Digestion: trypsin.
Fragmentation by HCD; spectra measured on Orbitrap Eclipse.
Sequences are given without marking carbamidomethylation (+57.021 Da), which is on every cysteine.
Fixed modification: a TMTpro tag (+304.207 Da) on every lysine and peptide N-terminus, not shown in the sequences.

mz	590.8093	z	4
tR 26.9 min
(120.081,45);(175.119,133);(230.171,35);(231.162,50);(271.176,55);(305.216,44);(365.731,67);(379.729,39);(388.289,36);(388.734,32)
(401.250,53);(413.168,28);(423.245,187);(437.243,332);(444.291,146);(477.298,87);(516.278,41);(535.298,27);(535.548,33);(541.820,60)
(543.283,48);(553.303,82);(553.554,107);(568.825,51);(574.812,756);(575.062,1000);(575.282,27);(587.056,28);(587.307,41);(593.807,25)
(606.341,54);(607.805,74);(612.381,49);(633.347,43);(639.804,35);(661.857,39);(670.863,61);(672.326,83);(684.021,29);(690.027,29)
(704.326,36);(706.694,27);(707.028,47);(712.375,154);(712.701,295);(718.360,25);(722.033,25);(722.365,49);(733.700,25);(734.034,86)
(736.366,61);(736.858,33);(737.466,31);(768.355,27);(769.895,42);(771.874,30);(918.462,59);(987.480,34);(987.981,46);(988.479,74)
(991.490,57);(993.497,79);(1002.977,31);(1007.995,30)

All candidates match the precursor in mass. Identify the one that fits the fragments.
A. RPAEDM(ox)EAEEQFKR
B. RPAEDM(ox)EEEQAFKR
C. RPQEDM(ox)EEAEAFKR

Candidate B.

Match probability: 99%
Fragment ions:
immonium F 120.081
y1 175.119
b1(2+) 231.162
b2-17(2+) 271.176
whole tag 305.216
b4(2+) 379.729
PAED internal 413.168
b5(2+) 437.243
y5(2+) 477.298
y6(2+) 541.820
p-64(4+) 574.812
p-64(4+)+i 575.062
b7(2+) 575.282
y7(2+) 606.341
b3-17 612.381
b8(2+) 639.804
y8-18(2+) 661.857
y8(2+) 670.863
b9(2+) 704.326
y3-17 737.466
b10(2+) 768.355